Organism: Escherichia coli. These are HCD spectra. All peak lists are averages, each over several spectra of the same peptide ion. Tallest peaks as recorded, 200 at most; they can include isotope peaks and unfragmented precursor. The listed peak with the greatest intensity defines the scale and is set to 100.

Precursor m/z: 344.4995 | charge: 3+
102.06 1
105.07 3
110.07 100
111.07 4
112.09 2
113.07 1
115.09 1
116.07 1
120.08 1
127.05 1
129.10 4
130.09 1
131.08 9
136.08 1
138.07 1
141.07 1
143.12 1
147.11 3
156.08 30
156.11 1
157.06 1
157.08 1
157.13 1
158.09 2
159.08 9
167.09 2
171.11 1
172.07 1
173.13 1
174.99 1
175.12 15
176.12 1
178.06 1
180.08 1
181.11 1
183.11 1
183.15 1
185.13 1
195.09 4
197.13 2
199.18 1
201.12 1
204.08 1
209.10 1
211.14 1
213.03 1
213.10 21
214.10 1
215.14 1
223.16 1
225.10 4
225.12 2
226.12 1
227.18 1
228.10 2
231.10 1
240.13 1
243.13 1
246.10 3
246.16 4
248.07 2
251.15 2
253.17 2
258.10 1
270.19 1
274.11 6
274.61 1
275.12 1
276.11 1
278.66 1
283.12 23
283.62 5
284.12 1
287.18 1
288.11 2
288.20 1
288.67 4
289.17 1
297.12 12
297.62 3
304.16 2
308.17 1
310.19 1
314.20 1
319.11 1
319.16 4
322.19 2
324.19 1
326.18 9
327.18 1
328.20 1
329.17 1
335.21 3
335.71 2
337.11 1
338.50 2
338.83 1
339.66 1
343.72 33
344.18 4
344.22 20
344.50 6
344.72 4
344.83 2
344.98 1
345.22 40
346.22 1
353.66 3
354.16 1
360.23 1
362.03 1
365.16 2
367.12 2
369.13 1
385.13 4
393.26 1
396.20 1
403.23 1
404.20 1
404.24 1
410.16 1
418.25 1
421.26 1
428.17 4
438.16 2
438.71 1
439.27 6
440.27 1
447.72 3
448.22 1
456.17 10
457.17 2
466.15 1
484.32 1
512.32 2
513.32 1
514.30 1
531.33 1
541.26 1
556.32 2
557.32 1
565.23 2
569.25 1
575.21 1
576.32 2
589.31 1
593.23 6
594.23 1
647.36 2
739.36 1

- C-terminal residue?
  Histidine, symbol H.

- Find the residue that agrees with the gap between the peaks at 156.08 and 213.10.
  The match is glycine (G): gap 57.02, residue mass 57.02.

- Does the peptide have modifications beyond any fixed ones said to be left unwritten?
  Modified: yes (carbamidomethylation on C3).

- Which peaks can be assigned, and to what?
  156.08 y1 +H, 213.10 y2 +G, 326.18 y3 +L, 439.27 y4 +L, 576.32 y5 +H, 288.67 y5++, 647.36 y6 +A, 324.19 y6++, 404.20 y7++ +C(cam), 447.72 y8++ +S, 225.10 b2 +HS, 385.13 b3 +C(cam), 456.17 b4 +A, 593.23 b5 +H, 297.12 b5++, 353.66 b6++ +L, 438.71 b8++ +LG, 138.07 y1-H2O, 195.09 y2-H2O, 308.17 y3-H2O, 421.26 y4-H2O, 367.12 b3-H2O, 438.16 b4-H2O, 575.21 b5-H2O, 288.11 b5-H2O++, 428.17 a4, 565.23 a5, 338.50 precursor-H2O+++, 344.50 precursor+++, 143.12 int(LG-CO), 171.11 int(LG), 181.11 int(AH-CO), 199.18 int(LL-CO), 209.10 int(AH), 223.16 int(HL-CO), 227.18 int(LL), 248.07 int(SC(cam)), 251.15 int(HL), 319.11 int(SC(cam)A), 322.19 int(AHL), 369.13 int(C(cam)AH), 110.07 imm(H), 111.07 imm(H) isotope, 157.08 y1 isotope, 214.10 y2 isotope, 289.17 y5++ isotope, 297.62 b5++ isotope, 327.18 y3 isotope, 338.83 precursor-H2O+++ isotope, 344.83 precursor+++ isotope, 354.16 b6++ isotope, 440.27 y4 isotope, 448.22 y8++ isotope, 457.17 b4 isotope, 594.23 b5 isotope

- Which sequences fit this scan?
  - HSC(cam)AHLLGH (0.99)

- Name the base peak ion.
  The ion imm(H) accounts for m/z 110.07: the immonium ion of histidine.